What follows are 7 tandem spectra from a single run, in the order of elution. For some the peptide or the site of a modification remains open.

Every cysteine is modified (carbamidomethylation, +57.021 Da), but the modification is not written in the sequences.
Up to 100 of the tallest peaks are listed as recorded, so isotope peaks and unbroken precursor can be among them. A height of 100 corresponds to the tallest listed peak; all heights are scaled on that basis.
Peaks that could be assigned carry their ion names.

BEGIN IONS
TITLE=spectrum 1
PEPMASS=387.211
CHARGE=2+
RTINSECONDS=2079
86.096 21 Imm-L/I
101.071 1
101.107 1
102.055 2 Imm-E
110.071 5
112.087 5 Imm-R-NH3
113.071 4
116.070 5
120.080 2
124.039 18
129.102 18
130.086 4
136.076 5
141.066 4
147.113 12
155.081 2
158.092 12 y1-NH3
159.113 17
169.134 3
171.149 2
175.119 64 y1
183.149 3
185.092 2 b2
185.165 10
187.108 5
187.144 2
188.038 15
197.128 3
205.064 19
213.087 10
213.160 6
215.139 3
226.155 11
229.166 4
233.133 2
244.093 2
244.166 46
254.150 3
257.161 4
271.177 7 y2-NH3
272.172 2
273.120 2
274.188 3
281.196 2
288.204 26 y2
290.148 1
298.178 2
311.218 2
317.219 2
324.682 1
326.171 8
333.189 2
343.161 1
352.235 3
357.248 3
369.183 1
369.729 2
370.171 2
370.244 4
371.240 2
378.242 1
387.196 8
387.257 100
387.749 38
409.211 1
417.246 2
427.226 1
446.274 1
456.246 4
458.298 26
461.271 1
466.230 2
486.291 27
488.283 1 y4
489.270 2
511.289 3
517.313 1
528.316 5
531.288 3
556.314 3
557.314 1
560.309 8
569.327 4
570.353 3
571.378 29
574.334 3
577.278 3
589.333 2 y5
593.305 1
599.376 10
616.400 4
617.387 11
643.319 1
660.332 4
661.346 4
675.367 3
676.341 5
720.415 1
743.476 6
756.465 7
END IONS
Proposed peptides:
1. SPTEAIR: moderate

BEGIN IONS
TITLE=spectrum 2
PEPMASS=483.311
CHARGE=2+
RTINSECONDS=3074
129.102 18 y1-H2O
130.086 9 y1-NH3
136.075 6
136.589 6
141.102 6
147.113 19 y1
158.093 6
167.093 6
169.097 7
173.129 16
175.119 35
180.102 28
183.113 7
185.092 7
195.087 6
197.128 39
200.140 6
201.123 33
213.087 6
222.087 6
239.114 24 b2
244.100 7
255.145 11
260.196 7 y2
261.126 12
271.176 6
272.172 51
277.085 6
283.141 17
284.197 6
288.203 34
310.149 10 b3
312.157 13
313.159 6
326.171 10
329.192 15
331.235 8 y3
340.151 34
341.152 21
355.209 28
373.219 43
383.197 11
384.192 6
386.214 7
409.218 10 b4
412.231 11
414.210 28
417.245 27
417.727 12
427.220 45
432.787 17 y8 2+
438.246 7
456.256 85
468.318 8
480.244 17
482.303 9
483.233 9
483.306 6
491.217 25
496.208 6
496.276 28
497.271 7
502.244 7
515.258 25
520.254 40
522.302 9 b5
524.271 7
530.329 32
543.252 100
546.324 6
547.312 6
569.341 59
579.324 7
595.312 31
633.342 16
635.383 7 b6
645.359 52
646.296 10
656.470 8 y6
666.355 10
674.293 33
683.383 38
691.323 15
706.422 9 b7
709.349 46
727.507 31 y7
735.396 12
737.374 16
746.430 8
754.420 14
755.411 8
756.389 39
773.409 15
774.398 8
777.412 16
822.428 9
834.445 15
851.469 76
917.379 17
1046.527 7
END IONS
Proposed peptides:
1. THAVIIALK: strong
Matched intensity: 10%
Probable co-eluting peptide: RQEEMQDLEIR/3 at m/z 482.91, with 175.12 y1, 288.20 y2, 414.21 b3, 417.25 y3, 530.33 y4, 543.25 b4, 645.36 y5, 674.29 b5, 773.41 y6, 917.38 b7

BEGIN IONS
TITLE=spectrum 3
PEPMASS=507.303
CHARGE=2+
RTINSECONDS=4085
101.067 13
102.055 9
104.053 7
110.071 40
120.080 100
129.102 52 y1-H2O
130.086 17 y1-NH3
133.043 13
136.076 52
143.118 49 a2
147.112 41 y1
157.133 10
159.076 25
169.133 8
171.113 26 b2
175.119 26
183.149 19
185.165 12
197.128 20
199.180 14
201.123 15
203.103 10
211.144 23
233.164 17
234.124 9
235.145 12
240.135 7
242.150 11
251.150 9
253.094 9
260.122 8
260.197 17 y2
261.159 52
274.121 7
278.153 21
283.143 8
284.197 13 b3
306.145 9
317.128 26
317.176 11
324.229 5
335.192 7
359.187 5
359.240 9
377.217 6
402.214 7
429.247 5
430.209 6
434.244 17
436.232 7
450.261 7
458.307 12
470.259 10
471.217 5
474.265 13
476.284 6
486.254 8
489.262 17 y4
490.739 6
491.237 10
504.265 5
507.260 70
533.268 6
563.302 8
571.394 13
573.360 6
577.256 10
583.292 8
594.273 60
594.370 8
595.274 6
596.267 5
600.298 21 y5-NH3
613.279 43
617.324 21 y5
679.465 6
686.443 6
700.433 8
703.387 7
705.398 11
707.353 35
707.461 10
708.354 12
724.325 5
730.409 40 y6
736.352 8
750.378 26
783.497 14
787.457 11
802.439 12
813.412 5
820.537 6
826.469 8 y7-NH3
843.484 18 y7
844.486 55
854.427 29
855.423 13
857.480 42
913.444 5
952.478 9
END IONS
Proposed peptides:
1. GLLLQNDLK: very strong
Matched intensity: 20%

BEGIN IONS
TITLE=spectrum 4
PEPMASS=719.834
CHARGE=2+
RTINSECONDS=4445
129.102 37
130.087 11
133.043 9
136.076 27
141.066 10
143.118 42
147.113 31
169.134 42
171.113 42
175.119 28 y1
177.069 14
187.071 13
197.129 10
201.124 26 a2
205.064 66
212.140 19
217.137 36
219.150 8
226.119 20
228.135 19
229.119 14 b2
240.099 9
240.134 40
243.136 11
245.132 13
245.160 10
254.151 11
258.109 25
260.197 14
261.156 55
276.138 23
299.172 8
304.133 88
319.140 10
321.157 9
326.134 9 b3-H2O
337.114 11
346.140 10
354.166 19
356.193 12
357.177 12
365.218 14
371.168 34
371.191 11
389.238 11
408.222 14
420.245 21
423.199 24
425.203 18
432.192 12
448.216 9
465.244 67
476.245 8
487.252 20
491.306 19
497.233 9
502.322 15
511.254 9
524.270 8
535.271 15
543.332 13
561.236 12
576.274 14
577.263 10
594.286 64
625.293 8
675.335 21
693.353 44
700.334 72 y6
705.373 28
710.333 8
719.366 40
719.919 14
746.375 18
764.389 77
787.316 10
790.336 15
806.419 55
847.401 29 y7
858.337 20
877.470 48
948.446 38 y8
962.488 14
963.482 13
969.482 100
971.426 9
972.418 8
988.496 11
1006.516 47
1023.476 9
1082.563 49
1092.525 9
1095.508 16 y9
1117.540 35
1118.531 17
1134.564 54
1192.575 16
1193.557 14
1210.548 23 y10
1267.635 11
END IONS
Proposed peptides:
1. EVDFTFPNQDAR: strong
Matched intensity: 11%
Probable co-eluting peptide: M[Oxidation]GVQEIAVEGFNK/2 at m/z 719.35, with 147.11 y1, 205.06 b2, 261.16 y2, 304.13 b3, 408.22 y3, 432.19 b4, 465.24 y4, 594.29 y5, 693.35 y6, 764.39 y7, 877.47 y8, 1006.52 y9

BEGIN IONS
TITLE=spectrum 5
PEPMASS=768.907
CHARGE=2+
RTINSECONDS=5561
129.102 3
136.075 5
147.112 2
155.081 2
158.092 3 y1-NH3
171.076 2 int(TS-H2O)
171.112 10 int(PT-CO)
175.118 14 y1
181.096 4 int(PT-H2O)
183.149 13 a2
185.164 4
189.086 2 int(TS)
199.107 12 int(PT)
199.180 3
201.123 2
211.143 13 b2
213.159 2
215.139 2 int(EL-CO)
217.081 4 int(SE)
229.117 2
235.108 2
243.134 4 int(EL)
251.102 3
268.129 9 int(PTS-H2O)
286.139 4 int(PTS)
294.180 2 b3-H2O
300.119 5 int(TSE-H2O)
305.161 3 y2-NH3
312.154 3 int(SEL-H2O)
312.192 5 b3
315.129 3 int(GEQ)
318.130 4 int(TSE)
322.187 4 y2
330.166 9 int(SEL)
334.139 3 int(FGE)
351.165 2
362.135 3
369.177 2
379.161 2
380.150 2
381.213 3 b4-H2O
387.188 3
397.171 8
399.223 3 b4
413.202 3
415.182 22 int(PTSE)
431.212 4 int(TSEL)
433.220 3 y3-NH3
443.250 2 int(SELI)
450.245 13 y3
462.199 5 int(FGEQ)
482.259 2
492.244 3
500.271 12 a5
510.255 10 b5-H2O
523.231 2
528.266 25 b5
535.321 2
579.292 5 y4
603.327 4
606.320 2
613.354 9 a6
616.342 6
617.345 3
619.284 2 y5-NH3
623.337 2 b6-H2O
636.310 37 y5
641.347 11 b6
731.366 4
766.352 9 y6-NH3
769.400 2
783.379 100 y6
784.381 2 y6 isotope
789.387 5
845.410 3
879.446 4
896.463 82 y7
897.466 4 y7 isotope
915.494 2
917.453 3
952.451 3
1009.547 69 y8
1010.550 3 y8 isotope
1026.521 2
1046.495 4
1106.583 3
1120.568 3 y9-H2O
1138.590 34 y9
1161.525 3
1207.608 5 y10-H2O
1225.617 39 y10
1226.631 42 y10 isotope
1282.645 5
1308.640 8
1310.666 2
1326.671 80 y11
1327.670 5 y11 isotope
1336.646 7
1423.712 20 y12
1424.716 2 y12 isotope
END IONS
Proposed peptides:
1. LPTSELIFGEQFR: very strong
Matched intensity: 85%

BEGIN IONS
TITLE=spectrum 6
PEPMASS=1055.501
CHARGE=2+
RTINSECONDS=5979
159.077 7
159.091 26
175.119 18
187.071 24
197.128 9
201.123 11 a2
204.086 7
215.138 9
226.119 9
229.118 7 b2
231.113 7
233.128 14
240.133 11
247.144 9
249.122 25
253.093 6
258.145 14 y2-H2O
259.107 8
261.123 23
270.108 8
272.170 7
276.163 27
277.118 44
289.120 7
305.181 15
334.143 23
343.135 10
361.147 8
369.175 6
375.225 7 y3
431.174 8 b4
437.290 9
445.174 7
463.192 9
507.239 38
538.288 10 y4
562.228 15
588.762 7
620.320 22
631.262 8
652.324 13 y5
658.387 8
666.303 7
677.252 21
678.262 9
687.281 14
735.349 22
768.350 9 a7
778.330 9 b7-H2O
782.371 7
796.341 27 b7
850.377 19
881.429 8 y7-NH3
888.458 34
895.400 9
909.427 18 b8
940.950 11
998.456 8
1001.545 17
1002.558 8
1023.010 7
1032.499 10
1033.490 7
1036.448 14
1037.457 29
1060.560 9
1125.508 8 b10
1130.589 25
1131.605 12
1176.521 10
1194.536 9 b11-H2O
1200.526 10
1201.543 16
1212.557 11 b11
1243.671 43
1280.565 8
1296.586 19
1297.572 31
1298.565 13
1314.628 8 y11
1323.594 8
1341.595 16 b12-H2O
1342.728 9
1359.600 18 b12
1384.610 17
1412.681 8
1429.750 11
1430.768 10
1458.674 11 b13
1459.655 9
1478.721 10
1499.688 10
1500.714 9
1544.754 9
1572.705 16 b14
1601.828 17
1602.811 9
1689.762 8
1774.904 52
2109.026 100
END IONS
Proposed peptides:
1. LDDSLDHLESSFVNYVEK: very strong
Matched intensity: 16%
Probable co-eluting peptide: GEFEFDSPYWDDISDSAK/2 at m/z 1054.44, with 187.07 b2, 305.18 y3, 507.24 y5, 620.32 y6, 735.35 y7, 850.38 y8, 1036.45 y9

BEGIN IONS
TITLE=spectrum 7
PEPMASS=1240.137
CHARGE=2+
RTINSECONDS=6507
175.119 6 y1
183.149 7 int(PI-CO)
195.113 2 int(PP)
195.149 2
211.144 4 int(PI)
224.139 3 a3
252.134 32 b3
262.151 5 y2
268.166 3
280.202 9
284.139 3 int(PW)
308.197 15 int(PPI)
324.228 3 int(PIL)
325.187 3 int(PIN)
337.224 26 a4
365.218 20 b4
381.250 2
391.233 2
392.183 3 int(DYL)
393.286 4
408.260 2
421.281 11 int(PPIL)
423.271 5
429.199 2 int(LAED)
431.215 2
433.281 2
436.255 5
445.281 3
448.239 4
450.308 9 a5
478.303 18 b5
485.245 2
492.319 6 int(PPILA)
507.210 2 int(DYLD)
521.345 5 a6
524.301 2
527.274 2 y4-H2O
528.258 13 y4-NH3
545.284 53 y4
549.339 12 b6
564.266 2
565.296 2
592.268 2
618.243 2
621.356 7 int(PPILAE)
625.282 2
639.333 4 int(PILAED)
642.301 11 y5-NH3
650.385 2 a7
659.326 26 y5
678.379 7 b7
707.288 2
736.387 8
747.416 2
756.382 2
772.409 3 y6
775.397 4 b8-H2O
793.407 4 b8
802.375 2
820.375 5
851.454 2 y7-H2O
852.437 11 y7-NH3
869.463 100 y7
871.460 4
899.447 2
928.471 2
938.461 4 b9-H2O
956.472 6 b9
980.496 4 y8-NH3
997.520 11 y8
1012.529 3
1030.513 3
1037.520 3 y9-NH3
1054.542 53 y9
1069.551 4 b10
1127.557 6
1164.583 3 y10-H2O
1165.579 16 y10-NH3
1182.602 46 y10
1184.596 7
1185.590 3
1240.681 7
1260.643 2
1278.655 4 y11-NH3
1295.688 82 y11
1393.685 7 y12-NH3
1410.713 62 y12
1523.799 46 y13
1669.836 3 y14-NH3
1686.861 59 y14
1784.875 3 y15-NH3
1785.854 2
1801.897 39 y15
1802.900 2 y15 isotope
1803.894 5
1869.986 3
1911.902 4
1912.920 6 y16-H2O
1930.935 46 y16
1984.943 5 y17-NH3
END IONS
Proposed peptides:
1. GPPILAEDYLDIQGQPINPWSR: very strong
Matched intensity: 88%

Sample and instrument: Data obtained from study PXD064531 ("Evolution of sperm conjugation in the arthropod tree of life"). Recorded for this sample: organism: Cuerna striata; material: spermatostyles (pooled from several males); extract: SDS-PAGE gel slice, in-gel tryptic digest; fraction: gel slice 3. The digestion used trypsin. The experiment used Orbitrap Fusion Lumos as its mass spectrometer.